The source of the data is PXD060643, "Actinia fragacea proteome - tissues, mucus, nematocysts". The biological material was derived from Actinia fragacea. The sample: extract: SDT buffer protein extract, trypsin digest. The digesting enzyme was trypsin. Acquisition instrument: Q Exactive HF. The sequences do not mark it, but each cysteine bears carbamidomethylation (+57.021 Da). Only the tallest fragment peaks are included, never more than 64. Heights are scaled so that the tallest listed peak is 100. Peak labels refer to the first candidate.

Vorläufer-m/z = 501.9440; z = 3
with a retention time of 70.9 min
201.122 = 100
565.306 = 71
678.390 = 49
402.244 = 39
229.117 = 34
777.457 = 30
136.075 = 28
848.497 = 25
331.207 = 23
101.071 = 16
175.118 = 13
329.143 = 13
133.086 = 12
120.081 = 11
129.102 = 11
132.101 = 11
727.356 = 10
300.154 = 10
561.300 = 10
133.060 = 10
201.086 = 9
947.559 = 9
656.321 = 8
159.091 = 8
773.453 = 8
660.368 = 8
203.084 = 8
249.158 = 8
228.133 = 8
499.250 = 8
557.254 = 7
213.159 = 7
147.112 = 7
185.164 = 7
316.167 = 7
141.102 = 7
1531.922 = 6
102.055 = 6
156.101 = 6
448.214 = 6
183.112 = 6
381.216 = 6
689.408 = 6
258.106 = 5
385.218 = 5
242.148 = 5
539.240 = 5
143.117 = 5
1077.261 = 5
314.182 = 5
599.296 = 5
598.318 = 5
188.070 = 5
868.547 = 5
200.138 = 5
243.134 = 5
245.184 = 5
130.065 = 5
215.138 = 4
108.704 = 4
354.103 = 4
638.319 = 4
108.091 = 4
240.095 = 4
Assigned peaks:
- 201.122: a(2)
- 565.306: y(5)
- 678.390: y(6)
- 402.244: y(4)
- 229.117: b(2)
- 777.457: y(7)
- 136.075: Imm-Y
- 848.497: y(8)
- 331.207: y(3)
- 101.071: Imm-Q
- 175.118: y(1)
- 329.143: AEQ internal
- 727.356: b(7)
- 300.154: b(3)
- 201.086: AE internal
- 947.559: y(9)
- 656.321: b(6)
- 228.133: QV internal
- 557.254: b(5)
- 213.159: VI internal
- 185.164: VI-CO internal
- 102.055: Imm-E
- 258.106: EQ internal
- 385.218: y(4)-NH3
- 539.240: b(5)-H2O
- 314.182: y(3)-NH3
- 200.138: QV-CO internal
- 240.095: EQ-H2O internal
Suggested sequence: DIAEQVAVIYAGVR, 99%
PTMs: none
Formula: C67H110N18O21
Precursor error: +0.6 ppm
Matched intensity: 70%
Cleavages seen: 10 of 13
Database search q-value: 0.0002
Protein match: ATP synthase subunit alpha (LOC116299282, A0A6P8ICY6)
Protein positions: 482-495
Precursor neutral mass: 1502.810 Da
Cleavage: one end was not made by the enzyme
Order not shown by the fragments: D1-I2, E4-Q5, G12-V13